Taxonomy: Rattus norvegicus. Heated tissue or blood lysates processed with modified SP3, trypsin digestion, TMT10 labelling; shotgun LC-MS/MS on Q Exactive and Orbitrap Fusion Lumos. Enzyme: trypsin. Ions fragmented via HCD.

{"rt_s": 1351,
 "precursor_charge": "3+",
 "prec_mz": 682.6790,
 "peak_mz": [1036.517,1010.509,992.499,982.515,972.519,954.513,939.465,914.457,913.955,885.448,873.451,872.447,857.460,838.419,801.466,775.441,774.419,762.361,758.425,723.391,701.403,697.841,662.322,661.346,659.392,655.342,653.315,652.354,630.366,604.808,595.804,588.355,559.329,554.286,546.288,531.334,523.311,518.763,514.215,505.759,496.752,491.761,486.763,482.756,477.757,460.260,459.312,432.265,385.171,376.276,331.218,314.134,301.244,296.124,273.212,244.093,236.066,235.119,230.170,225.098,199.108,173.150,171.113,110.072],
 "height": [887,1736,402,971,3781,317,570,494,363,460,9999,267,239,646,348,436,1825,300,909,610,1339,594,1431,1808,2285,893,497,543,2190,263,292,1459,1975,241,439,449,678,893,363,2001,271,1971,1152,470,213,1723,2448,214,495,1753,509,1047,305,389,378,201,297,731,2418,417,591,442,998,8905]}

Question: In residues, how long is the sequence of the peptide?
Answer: 15 residues long.

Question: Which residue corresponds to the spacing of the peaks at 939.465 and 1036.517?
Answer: The residue mass of proline (P) is 97.053, which matches the gap of 97.052.

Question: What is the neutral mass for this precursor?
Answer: Neutral mass = 3 × (m/z − 1.00728) = 2045.015 Da.

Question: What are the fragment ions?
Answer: y1 (376.276), y2 (523.311), y3 (652.354), y4 (723.391), y5 (838.419), y6 (939.465), y7 (1036.517), y7++ (518.763), b1 (331.218), b2 (460.260), b3 (559.329), b4 (630.366), b5 (701.403), b6 (758.425), b7 (873.451), b8 (1010.509), b8++ (505.759), b9++ (554.286), b10++ (604.808), b11++ (662.322), b12++ (697.841), b13++ (762.361), y2-CH4SO (459.312), y3-CH4SO (588.355), y4-CH4SO (659.392), y5-CH4SO (774.419), y7-CH4SO (972.519), y7-CH4SO++ (486.763), b8-H2O (992.499), b8-H2O++ (496.752), b10-H2O++ (595.804), b11-H2O++ (653.315), a2 (432.265), a3 (531.334), a8 (982.515), prec-CH4SO+++ (661.346), int VA (171.113), int PT (199.108), int HP (235.119), int AGD (244.093), int PTD-H2O (296.124), int PTD (314.134), int PTDA (385.171), int PTDAE (514.215), H immonium (110.072), cleaved tag (230.170)

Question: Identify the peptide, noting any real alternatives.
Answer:
1. (tmt)-TEVAAGDHPTDAEM(ox)K(tmt): firm

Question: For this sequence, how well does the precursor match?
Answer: Error +0.5 ppm vs. calculated m/z 682.6786.